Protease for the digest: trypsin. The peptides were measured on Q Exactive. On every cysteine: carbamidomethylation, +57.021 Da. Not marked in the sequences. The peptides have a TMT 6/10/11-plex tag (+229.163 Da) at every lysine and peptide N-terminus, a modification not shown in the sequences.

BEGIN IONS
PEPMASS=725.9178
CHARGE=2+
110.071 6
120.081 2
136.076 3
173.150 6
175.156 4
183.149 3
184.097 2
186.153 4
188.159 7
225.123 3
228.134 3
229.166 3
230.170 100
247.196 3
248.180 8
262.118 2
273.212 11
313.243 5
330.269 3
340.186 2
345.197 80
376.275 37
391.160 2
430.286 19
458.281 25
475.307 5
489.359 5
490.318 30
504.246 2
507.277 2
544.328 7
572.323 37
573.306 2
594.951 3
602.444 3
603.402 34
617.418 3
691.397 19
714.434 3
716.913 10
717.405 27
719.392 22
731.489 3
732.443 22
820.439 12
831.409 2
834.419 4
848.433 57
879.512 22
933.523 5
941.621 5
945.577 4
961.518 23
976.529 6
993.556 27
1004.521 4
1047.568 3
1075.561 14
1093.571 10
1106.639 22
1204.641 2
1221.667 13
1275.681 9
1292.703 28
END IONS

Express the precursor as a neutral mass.
The expression (m/z − 1.00728) × 2 evaluates to 1449.821 Da.

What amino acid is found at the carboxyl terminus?
K (lysine).

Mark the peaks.
376.275: y1 +K, 490.318: y2 +N, 603.402: y3 +L, 732.443: y4 +E, 879.512: y5 +F, 993.556: y6 +N, 1106.639: y7 +I, 345.197: b1 +D, 458.281: b2 +I, 572.323: b3 +N, 719.392: b4 +F, 848.433: b5 +E, 961.518: b6 +L, 1075.561: b7 +N, 714.434: y4-H2O, 976.529: y6-NH3, 831.409: b5-NH3, 430.286: a2, 544.328: a3, 691.397: a4, 820.439: a5, 933.523: a6, 1047.568: a7, 716.913: prec-H2O++, 717.405: prec-NH3++, 228.134: IN internal, 262.118: NF internal, 391.160: NFE internal, 504.246: INFE internal, 120.081: imm(F), 230.170: cleaved tag

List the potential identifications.
DINFELNK (99%)

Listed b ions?
b1, b2, b3, b4, b5, b6 and b7.

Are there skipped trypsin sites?
No site was missed.